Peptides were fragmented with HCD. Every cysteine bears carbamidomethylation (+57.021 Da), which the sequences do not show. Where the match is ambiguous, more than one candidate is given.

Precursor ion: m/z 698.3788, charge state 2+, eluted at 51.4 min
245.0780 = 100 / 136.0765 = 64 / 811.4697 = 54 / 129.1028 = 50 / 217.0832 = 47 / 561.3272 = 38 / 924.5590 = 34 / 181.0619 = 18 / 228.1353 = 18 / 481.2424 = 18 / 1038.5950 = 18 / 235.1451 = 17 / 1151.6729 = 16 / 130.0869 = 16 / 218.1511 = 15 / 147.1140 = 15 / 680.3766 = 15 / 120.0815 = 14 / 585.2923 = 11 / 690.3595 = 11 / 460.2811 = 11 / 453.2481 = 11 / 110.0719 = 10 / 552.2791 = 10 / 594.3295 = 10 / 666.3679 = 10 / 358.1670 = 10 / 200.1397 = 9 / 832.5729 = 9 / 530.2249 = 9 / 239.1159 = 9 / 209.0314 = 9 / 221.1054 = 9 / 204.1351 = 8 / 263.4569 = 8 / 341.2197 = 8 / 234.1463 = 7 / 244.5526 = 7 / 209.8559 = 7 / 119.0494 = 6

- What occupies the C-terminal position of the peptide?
  It is lysine (K).

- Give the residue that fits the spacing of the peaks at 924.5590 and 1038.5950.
  The two peaks differ by 114.0360; this matches asparagine (N), residue mass 114.0429.

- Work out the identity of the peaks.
  147.1140,y1 +K
218.1511,y2 +A
460.2811,y4 +EL
561.3272,y5 +T
811.4697,y7 +LH
924.5590,y8 +L
1038.5950,y9 +N
1151.6729,y10 +L
245.0780,b2 +DE
358.1670,b3 +L
585.2923,b5 +NL
129.1028,y1-H2O
130.0869,y1-NH3
200.1397,y2-H2O
680.3766,y6-H2O
217.0832,a2
221.1054,int(HT-H2O)
228.1353,int(LN)
239.1159,int(HT)
341.2197,int(LNL)
481.2424,int(LHTE)
110.0719,imm(H)

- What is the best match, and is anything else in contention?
  DELNLLHTELAK
Assignment confidence: 99%

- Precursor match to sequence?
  +1.8 ppm, based on a calculated m/z of 698.3775.